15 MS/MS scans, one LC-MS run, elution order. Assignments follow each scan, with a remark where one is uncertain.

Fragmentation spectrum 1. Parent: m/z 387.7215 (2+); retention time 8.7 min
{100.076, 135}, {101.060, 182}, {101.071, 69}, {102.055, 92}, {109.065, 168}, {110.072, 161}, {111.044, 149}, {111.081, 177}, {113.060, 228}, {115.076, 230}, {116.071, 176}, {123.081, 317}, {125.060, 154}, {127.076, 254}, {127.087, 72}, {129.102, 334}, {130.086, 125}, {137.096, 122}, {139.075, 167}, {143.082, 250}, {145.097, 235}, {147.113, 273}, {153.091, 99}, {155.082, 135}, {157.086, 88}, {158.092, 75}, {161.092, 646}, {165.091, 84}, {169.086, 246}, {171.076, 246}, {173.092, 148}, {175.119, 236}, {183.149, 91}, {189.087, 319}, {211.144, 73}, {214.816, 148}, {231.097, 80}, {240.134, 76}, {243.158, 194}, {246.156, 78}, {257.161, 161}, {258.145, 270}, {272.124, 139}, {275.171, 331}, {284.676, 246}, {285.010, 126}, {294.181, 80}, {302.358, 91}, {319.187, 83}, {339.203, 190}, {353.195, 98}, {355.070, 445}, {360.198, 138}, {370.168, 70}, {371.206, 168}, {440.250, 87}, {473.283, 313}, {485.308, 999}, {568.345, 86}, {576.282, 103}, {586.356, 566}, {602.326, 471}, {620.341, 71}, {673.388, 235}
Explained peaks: 101.07 -> imm. Q; 129.10 -> y(1)-H2O; 130.09 -> y(1)-NH3; 147.11 -> y(1); 161.09 -> a(2); 171.08 -> b(2)-H2O; 189.09 -> b(2); 243.16 -> y(4)(2+); 257.16 -> y(2)-H2O; 258.15 -> y(2)-NH3; 272.12 -> b(3)-H2O; 275.17 -> y(2); 284.68 -> y(5)-H2O(2+); 339.20 -> internal PIQ; 440.25 -> internal TPIQ; 485.31 -> y(4); 568.35 -> y(5)-H2O; 586.36 -> y(5); 673.39 -> y(6)
Proposed peptide: TSTPIQK (prob. 90%)
Modified residues: none; Molecular formula: C33H59N9O12; Cleavages seen: 5 of 6

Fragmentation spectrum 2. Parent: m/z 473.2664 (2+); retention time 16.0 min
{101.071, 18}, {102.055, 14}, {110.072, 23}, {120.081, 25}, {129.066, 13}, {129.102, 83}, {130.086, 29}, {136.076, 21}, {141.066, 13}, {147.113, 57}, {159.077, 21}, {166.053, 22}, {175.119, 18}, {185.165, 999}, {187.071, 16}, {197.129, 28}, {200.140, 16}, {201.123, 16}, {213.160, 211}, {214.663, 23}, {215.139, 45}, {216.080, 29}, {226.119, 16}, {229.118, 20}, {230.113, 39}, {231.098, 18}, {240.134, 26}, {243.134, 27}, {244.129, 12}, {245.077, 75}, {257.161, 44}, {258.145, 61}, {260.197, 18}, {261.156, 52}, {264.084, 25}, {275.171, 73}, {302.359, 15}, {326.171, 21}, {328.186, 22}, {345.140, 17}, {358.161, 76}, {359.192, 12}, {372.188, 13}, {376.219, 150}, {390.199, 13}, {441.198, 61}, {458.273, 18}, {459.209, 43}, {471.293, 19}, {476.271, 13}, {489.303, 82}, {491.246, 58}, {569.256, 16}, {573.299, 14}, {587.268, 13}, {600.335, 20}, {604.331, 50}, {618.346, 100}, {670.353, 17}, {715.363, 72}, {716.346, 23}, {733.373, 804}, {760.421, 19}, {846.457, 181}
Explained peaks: 101.07 -> imm. Q; 102.06 -> imm. E; 129.10 -> y(1)-H2O; 130.09 -> y(1)-NH3; 147.11 -> y(1); 185.17 -> a(2); 197.13 -> internal LT-H2O; 201.12 -> internal ID-CO; 213.16 -> b(2); 215.14 -> internal LT; 229.12 -> internal ID; 230.11 -> internal TQ; 243.13 -> internal EL; 245.08 -> internal DE; 257.16 -> y(2)-H2O; 258.15 -> y(2)-NH3; 275.17 -> y(2); 328.19 -> b(3); 358.16 -> internal IDE; 359.19 -> y(3)-NH3; 376.22 -> y(3); 459.21 -> internal DELT; 471.29 -> y(4)-H2O; 489.30 -> y(4); 600.34 -> y(5)-H2O; 618.35 -> y(5); 715.36 -> y(6)-H2O; 716.35 -> y(6)-NH3; 733.37 -> y(6); 846.46 -> y(7)
Proposed peptide: VIDELTQK (prob. 99%)
Modified residues: none; Molecular formula: C41H72N10O15; Cleavages seen: 7 of 7; Protein match: Shikimate kinase (aroK, Q5ZX01); Protein's organism: Legionella pneumophila

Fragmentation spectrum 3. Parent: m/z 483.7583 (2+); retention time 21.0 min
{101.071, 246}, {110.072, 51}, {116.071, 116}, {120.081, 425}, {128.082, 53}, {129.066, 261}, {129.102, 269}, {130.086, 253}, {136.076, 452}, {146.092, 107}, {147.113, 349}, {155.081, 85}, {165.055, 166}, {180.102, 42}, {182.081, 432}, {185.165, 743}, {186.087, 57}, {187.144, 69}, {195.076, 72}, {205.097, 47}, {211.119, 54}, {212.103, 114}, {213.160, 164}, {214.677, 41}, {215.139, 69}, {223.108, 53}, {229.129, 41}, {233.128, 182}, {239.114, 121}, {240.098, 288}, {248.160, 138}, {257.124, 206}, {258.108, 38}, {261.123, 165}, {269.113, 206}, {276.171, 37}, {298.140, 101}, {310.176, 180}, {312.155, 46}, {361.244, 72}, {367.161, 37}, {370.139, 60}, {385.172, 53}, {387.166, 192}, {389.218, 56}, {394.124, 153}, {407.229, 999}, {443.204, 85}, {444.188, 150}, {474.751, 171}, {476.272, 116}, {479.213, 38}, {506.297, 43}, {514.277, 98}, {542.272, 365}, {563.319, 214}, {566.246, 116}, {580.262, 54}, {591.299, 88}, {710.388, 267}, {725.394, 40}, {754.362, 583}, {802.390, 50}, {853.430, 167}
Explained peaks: 101.07 -> a(1); 120.08 -> imm. F; 129.10 -> y(1)-H2O; 130.09 -> y(1)-NH3; 136.08 -> imm. Y; 147.11 -> y(1); 205.10 -> internal FG; 229.13 -> a(2); 233.13 -> internal PY-CO; 239.11 -> b(2)-H2O; 240.10 -> b(2)-NH3; 257.12 -> b(2); 261.12 -> internal PY; 310.18 -> y(2); 387.17 -> b(3)-NH3; 389.22 -> y(3)-H2O; 407.23 -> y(3); 443.20 -> b(4)-H2O; 444.19 -> b(4)-NH3; 474.75 -> precursor-H2O(2+); 506.30 -> y(4); 542.27 -> b(5)-H2O; 563.32 -> y(5); 710.39 -> y(6); 802.39 -> b(7)-H2O
Proposed peptide: QQFGVPYK (prob. 99%)
Modified residues: none; Molecular formula: C46H67N11O12; Cleavages seen: 6 of 7

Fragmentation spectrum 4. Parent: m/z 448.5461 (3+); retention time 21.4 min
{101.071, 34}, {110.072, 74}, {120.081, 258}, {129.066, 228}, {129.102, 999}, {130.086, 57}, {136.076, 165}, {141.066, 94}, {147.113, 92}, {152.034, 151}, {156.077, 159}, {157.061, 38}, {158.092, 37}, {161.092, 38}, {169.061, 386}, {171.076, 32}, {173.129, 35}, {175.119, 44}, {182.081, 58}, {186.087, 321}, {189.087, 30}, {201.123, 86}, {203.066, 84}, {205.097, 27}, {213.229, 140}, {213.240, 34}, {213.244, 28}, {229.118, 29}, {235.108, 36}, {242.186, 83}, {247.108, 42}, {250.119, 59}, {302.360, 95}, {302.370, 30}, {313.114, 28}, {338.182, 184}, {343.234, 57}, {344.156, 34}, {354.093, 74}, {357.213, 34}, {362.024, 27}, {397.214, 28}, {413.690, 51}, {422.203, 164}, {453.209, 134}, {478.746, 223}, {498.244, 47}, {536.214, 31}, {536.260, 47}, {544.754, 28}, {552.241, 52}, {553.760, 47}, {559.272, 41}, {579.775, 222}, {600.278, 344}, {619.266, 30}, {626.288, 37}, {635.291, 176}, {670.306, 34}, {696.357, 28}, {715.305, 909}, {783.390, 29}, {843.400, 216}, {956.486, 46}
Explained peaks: no assignments
Proposed peptide: no reliable match

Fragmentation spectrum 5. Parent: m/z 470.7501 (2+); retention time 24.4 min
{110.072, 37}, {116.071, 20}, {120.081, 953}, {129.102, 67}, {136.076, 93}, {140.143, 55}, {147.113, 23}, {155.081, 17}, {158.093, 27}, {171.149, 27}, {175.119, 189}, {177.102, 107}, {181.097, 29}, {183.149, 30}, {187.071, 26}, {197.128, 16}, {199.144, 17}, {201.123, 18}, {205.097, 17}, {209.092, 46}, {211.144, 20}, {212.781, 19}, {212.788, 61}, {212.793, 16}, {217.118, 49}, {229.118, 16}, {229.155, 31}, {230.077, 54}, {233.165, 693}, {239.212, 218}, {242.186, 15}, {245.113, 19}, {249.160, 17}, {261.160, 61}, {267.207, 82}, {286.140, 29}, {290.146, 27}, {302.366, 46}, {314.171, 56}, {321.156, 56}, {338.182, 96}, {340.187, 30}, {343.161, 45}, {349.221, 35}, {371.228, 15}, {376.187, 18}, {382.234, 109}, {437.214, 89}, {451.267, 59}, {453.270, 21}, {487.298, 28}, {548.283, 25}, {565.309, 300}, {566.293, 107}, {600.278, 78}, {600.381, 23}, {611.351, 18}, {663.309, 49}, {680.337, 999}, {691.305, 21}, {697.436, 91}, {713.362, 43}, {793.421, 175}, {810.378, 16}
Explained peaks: 120.08 -> imm. F; 136.08 -> imm. Y; 158.09 -> y(1)-NH3; 175.12 -> y(1); 343.16 -> internal VEN; 376.19 -> b(3); 451.27 -> y(3); 548.28 -> y(4)-NH3; 565.31 -> y(4); 793.42 -> y(6)
Proposed peptide: FVENYIR (prob. 55%); another sequence or form (prob. 45%)

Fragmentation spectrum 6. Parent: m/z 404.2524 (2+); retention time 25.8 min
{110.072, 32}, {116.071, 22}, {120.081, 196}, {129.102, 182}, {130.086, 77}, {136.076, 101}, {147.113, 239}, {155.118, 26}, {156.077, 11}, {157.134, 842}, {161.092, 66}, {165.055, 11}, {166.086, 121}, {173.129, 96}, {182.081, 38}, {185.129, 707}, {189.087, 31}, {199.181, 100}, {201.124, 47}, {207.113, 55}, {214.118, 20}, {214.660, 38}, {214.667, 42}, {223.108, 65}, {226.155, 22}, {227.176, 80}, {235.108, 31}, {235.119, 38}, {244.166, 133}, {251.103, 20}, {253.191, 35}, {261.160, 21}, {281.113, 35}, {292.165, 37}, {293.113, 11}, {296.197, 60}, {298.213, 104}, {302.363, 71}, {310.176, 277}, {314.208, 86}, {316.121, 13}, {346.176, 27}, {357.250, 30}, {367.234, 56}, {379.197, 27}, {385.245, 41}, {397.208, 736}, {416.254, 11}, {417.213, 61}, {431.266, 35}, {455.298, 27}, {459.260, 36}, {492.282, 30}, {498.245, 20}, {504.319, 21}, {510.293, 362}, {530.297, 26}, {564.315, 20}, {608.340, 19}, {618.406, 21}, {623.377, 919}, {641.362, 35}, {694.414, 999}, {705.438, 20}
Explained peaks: 129.10 -> y(1)-H2O; 130.09 -> y(1)-NH3; 136.08 -> imm. Y; 147.11 -> y(1); 157.13 -> a(2); 173.13 -> internal LS-CO; 185.13 -> b(2); 199.18 -> internal LI-CO; 201.12 -> internal LS; 223.11 -> internal SY-CO; 227.18 -> internal LI; 251.10 -> internal SY; 292.17 -> y(2)-H2O; 296.20 -> internal ILS-H2O; 298.21 -> b(3); 310.18 -> y(2); 314.21 -> internal ILS; 379.20 -> y(3)-H2O; 397.21 -> y(3); 492.28 -> y(4)-H2O; 510.29 -> y(4); 623.38 -> y(5)
Proposed peptide: ALILSYK (prob. 90%)
Modified residues: none; Molecular formula: C39H66N8O10; Cleavages seen: 5 of 6

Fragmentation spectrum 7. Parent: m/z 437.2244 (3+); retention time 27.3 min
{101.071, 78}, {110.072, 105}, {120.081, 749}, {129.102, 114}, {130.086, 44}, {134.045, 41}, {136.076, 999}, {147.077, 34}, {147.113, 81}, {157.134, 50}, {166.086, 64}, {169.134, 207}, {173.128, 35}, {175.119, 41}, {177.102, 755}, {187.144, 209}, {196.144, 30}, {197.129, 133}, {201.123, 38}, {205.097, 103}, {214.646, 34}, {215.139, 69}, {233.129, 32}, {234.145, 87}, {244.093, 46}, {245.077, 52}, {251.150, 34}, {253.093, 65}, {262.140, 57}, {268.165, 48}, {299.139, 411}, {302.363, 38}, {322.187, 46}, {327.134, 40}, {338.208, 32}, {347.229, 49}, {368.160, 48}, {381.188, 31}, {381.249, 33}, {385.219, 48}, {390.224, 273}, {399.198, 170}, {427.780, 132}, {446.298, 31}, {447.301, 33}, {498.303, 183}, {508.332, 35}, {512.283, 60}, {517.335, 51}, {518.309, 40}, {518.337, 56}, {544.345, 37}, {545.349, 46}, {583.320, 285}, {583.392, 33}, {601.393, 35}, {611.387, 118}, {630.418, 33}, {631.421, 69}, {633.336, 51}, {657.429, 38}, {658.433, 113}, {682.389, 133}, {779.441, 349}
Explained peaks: 110.07 -> imm. H; 120.08 -> imm. F; 129.10 -> y(1)-H2O; 130.09 -> y(1)-NH3; 136.08 -> imm. Y; 147.11 -> y(1); 169.13 -> internal PV-CO; 177.10 -> a(2); 197.13 -> internal PV; 205.10 -> b(2); 251.15 -> internal IH; 253.09 -> internal HD; 262.14 -> y(2); 268.17 -> internal PVA; 299.14 -> internal YY-CO; 322.19 -> internal AIH; 327.13 -> internal YY; 368.16 -> b(3); 381.19 -> y(3)-H2O; 381.25 -> internal PVAI; 390.22 -> y(7)(2+); 399.20 -> y(3); 512.28 -> y(4); 518.31 -> internal PVAIH; 583.32 -> y(5); 633.34 -> internal PVAIHD; 682.39 -> y(6); 779.44 -> y(7)
Proposed peptide: GFYYPVAIHDK (prob. 99%)
Modified residues: none; Molecular formula: C64H88N14O16; Cleavages seen: 9 of 10; Protein match: Uncharacterized protein lpg1689 (lpg1689, P37033); Protein's organism: Legionella pneumophila

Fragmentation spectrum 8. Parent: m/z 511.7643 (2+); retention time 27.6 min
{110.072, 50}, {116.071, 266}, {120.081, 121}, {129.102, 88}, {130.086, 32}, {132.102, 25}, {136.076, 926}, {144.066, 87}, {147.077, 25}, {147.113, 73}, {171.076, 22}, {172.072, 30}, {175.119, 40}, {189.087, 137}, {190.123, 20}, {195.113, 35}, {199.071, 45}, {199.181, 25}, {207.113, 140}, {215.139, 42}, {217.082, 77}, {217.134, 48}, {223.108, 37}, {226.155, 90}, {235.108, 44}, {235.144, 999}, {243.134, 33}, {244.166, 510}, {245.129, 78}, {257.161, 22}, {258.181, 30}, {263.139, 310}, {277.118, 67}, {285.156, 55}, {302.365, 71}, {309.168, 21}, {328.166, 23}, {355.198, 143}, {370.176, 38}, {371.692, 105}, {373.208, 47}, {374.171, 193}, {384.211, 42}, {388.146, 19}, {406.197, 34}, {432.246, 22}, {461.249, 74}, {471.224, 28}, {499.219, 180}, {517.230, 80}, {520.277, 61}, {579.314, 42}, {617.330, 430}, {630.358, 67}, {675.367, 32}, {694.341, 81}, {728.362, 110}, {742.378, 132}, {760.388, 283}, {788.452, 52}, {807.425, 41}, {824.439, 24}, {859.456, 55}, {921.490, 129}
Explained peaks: 120.08 -> imm. F; 129.10 -> y(1)-H2O; 130.09 -> y(1)-NH3; 136.08 -> imm. Y; 147.11 -> y(1); 226.16 -> y(2)-H2O; 244.17 -> y(2); 309.17 -> y(5)(2+); 355.20 -> y(3)-H2O; 373.21 -> y(3); 374.17 -> internal EPF; 406.20 -> b(3); 471.22 -> internal PFEP; 520.28 -> y(4); 617.33 -> y(5); 728.36 -> y(6)-H2O; 859.46 -> y(7)
Proposed peptide: YIEPFEPK (prob. 95%)
Modified residues: none; Molecular formula: C50H71N9O14; Cleavages seen: 6 of 7; Protein match: Succinate dehydrogenase flavoprotein subunit (sdhA, A0AAN5Q0K0); Protein's organism: Legionella pneumophila
Probably mixed in: DTGNIIPGHGGILDR, charge 3, m/z 512.27; its peaks: 175.12 -> y(1); 217.08 -> b(2); 388.15 -> b(4); 630.36 -> y(6); 824.44 -> y(8); 921.49 -> y(9)

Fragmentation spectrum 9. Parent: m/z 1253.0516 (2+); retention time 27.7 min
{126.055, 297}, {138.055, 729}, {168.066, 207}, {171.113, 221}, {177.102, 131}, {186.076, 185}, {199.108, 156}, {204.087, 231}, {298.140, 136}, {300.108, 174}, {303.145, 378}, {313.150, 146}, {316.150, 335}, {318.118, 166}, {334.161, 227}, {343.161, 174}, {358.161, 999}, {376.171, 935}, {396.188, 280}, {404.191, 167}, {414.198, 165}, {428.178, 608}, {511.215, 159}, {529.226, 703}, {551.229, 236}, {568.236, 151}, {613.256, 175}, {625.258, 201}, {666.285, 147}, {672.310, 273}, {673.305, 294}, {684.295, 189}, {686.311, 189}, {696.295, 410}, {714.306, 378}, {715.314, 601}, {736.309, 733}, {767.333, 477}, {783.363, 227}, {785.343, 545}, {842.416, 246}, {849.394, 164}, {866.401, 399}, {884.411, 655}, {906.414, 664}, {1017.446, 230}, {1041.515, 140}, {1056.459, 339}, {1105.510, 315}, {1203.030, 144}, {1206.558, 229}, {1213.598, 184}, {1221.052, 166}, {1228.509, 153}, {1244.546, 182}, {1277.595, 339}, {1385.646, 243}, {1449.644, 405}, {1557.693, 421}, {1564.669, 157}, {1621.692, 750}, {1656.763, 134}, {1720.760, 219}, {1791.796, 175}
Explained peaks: no assignments
Proposed peptide: no reliable match

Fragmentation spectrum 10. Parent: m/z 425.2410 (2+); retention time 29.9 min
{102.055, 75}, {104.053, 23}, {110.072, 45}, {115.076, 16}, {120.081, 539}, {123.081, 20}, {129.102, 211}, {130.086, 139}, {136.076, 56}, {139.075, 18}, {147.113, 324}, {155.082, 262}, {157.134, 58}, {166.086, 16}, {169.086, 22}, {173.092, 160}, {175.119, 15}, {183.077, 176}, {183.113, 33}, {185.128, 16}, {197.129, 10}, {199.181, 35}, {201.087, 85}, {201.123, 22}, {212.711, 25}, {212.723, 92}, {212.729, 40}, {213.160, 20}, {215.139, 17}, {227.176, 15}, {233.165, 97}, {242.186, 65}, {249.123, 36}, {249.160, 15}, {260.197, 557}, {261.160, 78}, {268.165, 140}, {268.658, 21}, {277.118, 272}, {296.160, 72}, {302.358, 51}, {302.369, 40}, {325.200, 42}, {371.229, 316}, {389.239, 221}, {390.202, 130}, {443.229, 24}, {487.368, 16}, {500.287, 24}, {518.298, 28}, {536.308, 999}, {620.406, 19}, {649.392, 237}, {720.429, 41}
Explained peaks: 102.06 -> a(1); 120.08 -> imm. F; 129.10 -> y(1)-H2O; 130.09 -> y(1)-NH3; 147.11 -> y(1); 157.13 -> internal AI-CO; 173.09 -> a(2); 183.08 -> b(2)-H2O; 185.13 -> internal AI; 201.09 -> b(2); 233.17 -> internal IF-CO; 242.19 -> y(2)-H2O; 249.12 -> internal FE-CO; 260.20 -> y(2); 261.16 -> internal IF; 268.66 -> y(4)(2+); 277.12 -> internal FE; 296.16 -> b(3)-H2O; 325.20 -> y(5)(2+); 371.23 -> y(3)-H2O; 389.24 -> y(3); 390.20 -> internal IFE; 443.23 -> b(4)-H2O; 518.30 -> y(4)-H2O; 536.31 -> y(4); 649.39 -> y(5); 720.43 -> y(6)
Proposed peptide: EAIFELK (prob. 65%); EALFELK (prob. 30%)

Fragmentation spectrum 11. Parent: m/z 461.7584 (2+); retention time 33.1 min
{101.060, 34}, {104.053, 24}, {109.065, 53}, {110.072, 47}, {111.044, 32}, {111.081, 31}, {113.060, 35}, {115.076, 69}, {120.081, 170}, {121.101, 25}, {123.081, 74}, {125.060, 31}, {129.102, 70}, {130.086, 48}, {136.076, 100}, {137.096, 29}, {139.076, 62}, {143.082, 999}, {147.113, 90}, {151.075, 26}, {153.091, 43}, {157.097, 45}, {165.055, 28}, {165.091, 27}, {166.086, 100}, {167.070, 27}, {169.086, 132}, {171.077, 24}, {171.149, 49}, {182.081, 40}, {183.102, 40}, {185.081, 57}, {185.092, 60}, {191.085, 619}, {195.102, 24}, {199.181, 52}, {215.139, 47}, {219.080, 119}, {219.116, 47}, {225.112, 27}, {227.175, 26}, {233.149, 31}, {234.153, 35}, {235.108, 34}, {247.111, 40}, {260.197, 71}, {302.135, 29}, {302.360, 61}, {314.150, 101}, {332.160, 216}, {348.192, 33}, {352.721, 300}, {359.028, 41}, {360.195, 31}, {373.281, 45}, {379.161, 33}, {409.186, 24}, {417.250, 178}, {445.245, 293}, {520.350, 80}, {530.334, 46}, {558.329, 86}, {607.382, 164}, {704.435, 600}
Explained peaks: 104.05 -> imm. M; 120.08 -> imm. F; 129.10 -> y(1)-H2O; 130.09 -> y(1)-NH3; 147.11 -> y(1); 191.09 -> a(2); 219.08 -> b(2); 260.20 -> y(2); 314.15 -> internal PSF-H2O; 332.16 -> internal PSF; 348.19 -> internal SFI; 352.72 -> y(6)(2+); 373.28 -> y(3); 445.25 -> internal PSFI; 520.35 -> y(4); 558.33 -> internal PSFII; 607.38 -> y(5); 704.44 -> y(6)
Proposed peptide: SMPSFIIK (prob. 95%)
Modified residues: none; Molecular formula: C43H71N9O11S; Cleavages seen: 6 of 7

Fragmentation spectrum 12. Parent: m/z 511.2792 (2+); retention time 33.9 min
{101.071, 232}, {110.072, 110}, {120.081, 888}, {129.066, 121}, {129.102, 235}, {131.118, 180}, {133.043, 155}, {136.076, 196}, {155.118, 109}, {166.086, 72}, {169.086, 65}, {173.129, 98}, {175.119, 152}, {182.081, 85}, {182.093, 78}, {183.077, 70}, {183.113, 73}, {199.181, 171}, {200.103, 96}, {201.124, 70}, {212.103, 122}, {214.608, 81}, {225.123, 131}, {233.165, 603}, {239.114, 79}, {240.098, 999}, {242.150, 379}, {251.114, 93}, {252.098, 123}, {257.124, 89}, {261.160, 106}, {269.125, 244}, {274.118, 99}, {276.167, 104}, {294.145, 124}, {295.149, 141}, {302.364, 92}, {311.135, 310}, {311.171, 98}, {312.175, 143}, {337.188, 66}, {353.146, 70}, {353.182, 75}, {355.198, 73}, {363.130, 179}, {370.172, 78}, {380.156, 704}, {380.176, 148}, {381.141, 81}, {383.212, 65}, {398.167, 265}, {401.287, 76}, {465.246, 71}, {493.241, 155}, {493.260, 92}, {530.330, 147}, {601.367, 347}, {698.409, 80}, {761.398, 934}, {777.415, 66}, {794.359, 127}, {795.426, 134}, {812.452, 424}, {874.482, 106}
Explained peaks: 120.08 -> imm. F; 133.04 -> imm. C(cam); 175.12 -> y(1); 233.17 -> a(2); 261.16 -> b(2); 401.29 -> y(3); 530.33 -> y(4); 601.37 -> y(5); 761.40 -> y(6); 874.48 -> y(7)
Proposed peptide: FLC[+57.0215]AELLR (prob. 95%)
Modified residues: carbamidomethylation on C3; Molecular formula: C46H76N12O12S; Cleavages seen: 6 of 7; Protein match: GTPase Era (era, A0AAN5T060); Protein's organism: Legionella pneumophila

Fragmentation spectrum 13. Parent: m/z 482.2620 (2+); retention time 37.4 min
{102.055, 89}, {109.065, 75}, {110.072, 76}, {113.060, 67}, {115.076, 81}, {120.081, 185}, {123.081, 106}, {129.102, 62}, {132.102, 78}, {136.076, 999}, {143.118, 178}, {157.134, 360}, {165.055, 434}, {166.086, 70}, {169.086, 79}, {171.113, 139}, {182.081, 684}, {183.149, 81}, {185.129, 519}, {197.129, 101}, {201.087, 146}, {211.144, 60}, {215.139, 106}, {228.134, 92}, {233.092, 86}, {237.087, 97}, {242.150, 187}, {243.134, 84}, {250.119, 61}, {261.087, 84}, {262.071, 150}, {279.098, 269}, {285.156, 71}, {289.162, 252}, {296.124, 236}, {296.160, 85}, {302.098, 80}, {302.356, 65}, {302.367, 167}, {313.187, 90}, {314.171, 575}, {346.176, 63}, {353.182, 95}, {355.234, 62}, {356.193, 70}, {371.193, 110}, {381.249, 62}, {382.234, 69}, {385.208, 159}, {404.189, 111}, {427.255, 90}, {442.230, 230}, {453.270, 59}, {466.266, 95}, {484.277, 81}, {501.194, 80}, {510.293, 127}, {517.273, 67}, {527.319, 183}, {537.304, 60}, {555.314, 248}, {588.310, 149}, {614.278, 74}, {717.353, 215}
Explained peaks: no assignments
Proposed peptide: unidentified

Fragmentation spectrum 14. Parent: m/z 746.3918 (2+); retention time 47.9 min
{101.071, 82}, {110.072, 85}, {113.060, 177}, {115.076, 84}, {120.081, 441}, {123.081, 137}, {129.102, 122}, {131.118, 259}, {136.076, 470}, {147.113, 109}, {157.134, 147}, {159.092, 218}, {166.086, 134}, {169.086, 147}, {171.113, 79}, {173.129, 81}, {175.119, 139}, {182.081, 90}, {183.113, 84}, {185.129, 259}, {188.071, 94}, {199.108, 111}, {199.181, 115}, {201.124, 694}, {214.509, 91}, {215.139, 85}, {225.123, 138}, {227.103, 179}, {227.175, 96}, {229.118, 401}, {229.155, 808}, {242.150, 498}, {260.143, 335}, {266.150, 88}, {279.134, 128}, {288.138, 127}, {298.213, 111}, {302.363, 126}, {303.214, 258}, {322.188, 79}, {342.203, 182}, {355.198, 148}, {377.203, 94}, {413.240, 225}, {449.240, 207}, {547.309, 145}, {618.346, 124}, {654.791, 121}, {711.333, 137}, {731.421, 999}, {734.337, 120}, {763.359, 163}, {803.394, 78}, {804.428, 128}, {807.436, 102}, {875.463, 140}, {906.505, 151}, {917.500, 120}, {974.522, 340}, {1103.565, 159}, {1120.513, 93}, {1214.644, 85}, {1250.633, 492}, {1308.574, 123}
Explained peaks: 101.07 -> imm. Q; 120.08 -> imm. F; 159.09 -> imm. W; 175.12 -> y(1); 225.12 -> b(2)-NH3; 242.15 -> b(2); 322.19 -> y(2); 731.42 -> y(6); 917.50 -> y(7); 974.52 -> y(8); 1103.57 -> y(9); 1250.63 -> y(10)
Proposed peptide: LQFEGWPAIQFR (prob. 99%)
Modified residues: none; Molecular formula: C72H102N18O17; Cleavages seen: 7 of 11

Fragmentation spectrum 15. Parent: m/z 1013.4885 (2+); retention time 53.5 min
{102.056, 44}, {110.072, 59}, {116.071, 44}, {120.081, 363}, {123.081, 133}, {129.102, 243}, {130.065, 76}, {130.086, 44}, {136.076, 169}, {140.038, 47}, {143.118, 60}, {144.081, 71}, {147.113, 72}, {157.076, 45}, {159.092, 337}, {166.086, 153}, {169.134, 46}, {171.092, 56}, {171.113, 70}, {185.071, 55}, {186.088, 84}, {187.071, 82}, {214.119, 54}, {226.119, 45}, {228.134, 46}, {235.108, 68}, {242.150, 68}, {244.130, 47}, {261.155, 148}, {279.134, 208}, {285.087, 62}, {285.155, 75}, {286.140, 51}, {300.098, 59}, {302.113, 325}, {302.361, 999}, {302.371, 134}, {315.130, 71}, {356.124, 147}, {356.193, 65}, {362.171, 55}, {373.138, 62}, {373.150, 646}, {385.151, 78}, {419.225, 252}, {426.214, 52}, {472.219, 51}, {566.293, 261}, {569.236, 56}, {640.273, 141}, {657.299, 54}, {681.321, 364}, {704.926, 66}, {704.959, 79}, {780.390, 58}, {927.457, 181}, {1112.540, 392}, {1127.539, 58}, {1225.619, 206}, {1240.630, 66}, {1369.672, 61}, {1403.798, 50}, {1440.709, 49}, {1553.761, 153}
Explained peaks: no assignments
Proposed peptide: no peptide assigned

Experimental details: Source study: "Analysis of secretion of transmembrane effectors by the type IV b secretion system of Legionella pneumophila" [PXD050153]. The sample was sourced from Legionella pneumophila. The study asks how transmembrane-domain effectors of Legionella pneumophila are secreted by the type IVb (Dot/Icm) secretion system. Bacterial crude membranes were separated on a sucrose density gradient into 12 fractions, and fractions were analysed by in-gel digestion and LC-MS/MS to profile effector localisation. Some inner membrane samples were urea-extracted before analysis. Proteins were cut into peptides with trypsin. The spectra come from Q Exactive, and fragmentation was by HCD.